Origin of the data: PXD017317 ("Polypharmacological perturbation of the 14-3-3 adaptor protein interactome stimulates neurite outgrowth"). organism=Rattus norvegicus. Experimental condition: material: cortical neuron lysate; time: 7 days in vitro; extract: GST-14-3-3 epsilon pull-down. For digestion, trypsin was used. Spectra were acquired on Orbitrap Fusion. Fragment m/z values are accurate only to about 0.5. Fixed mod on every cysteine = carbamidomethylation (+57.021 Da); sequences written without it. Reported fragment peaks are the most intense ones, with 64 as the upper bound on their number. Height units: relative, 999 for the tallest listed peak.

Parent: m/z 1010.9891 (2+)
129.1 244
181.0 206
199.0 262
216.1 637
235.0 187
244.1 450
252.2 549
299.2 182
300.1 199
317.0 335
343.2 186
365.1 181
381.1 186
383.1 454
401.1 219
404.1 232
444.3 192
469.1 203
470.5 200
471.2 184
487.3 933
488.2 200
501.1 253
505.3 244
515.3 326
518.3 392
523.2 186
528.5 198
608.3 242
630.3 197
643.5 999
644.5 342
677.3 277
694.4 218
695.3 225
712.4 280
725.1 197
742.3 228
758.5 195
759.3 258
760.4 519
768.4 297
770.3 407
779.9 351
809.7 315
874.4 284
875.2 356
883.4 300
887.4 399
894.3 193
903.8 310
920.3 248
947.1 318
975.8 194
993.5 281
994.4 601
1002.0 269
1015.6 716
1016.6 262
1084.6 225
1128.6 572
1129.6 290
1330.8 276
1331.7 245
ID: SQTSTADSDLKEDGVPSRK
Assignment confidence: very high
Mods: none; Elemental formula: C81H137N25O35; Monoisotopic mass: 2019.9709 Da; Cleavages seen: 11 of 18; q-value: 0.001; Protein match: MAP/microtubule affinity-regulating kinase 3 (Mark3, Q8VHF0); Residues: 436-454; Taxon: Rattus norvegicus
What each peak is:
487.3: y4
643.5: y6
758.5: y7
887.4: y8
1015.6: y9
1128.6: y10
1330.8: y12
809.7: y15^2
903.8: y17^2
216.1: b2
317.0: b3
404.1: b4
505.3: b5
129.1: y1-18
199.0: b2-17
299.2: b3-18
300.1: b3-17
760.4: b8-18
1002.0: parent-18^2
644.5: y6 13C
1016.6: y9 13C
1129.6: y10 13C
1331.7: y12 13C